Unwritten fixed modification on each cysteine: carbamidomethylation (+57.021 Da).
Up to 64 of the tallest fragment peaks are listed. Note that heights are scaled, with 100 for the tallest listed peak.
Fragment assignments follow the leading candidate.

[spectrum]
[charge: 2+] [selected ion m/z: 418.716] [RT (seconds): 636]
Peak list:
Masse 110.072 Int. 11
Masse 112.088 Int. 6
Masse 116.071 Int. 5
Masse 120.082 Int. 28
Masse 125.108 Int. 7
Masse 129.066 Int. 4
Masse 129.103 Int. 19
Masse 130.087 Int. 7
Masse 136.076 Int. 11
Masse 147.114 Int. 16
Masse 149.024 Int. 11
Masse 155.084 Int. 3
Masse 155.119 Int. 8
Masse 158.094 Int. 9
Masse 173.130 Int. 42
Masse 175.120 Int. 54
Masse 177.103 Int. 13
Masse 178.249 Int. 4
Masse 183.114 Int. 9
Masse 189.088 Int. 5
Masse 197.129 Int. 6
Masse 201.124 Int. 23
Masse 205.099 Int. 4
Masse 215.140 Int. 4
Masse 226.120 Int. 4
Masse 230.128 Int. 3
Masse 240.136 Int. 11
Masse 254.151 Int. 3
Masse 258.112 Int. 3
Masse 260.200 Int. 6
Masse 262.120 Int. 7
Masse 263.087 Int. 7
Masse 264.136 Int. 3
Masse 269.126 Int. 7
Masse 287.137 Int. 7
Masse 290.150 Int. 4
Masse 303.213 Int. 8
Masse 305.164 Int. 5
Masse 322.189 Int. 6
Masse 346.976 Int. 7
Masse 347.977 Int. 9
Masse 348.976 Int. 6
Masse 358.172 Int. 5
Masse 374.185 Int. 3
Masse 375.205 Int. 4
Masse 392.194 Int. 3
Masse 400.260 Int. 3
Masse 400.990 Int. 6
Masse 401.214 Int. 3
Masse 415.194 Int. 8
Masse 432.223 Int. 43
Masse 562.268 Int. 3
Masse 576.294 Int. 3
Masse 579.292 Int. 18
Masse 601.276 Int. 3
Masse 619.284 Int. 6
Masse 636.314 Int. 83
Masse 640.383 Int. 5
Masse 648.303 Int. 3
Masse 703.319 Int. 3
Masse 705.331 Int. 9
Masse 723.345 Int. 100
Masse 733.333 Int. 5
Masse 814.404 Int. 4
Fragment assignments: R-NH3 immonium at 112.088; F immonium at 120.082; internal GA at 129.066; y1-NH3+ at 158.094; a2+ at 173.130; y1+ at 175.120; internal GF-CO at 177.103; b2-H2O+ at 183.114; b2+ at 201.124; internal GF at 205.099; b3-H2O+ at 240.136; internal GAE at 258.112; internal GFG at 262.120; y2-NH3+ at 287.137; y5++ at 290.150; y3-NH3+ at 358.172; y3+ at 375.205; y4-NH3+ at 415.194; y4+ at 432.223; y5-NH3+ at 562.268; y5+ at 579.292; y6-NH3+ at 619.284; y6+ at 636.314; y7-H2O+ at 705.331; y7+ at 723.345
Peptide call: LSGFGAER (confidence 99%)
Molecular formula: C36H57N11O12; Backbone bonds with an ion: 6 of 7; Protein's organism: Homo sapiens; Measured neutral mass: 835.417 Da; Order taken from the database: A6-E7

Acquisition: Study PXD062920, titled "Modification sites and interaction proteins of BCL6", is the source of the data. Sample: Homo sapiens. Conditions of this sample: material: BCL6 immunocomplex gel band; extract: BCL6 immunoprecipitation, in-gel trypsin digest; treatment: bait: BCL6. Peptides were generated by digestion with trypsin. Measured on Orbitrap Fusion Lumos (HCD).